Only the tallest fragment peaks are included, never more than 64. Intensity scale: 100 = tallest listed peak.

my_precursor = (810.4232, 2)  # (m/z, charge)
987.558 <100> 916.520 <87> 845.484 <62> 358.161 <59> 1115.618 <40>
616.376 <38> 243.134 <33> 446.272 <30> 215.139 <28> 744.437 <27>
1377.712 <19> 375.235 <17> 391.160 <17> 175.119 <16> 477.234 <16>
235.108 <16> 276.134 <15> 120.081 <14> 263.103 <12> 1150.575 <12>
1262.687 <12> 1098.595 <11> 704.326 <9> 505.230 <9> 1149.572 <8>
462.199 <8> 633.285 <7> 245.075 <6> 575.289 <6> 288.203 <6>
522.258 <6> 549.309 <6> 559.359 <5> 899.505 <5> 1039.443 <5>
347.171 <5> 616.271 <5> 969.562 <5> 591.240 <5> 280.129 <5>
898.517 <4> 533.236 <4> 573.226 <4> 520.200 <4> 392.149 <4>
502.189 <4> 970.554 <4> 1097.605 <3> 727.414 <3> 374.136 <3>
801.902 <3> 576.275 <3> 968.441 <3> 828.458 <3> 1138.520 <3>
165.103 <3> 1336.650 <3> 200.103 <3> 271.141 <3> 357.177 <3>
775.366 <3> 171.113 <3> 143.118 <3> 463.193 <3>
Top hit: LEDFQAATQGIASLR
Confidence in the match: 99%
Elemental formula: C70H114N20O24
Calculated mass: 1618.8315 Da
Precursor mass error: +0.2 ppm
From protein: Glycine--tRNA ligase beta subunit (glyS, A1AZF8)
Organism: Paracoccus denitrificans
Precursor neutral mass: 1618.832 Da
Ion assignments: 120.081 = imm. F; 143.118 = internal GI-CO; 171.113 = internal GI; 175.119 = y1; 200.103 = internal QA; 215.139 = a2; 235.108 = internal DF-CO; 243.134 = b2; 245.075 = internal ED; 263.103 = internal DF; 271.141 = internal QAA; 276.134 = internal FQ; 288.203 = y2; 347.171 = internal FQA; 358.161 = b3; 375.235 = y3; 391.160 = internal DFQ; 446.272 = y4; 462.199 = internal DFQA; 477.234 = a4; 505.230 = b4; 520.200 = internal EDFQ; 549.309 = y11-H2O²⁺; 559.359 = y5; 616.376 = y6; 633.285 = b5; 704.326 = b6; 727.414 = y7-NH3; 744.437 = y7; 775.366 = b7; 828.458 = y8-NH3; 845.484 = y8; 898.517 = y9-H2O; 916.520 = y9; 987.558 = y10; 1097.605 = y11-H2O; 1098.595 = y11-NH3; 1115.618 = y11; 1262.687 = y12; 1377.712 = y13

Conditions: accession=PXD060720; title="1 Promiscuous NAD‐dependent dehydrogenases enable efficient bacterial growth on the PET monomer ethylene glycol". Organism: Paracoccus denitrificans SD1. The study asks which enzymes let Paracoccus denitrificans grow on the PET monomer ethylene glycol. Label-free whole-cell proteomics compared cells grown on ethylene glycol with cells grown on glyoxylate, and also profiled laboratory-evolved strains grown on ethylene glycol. Sample conditions: material: cells. Enzyme used for proteolysis: trypsin. Spectra were recorded on Orbitrap Exploris 480 using HCD fragmentation.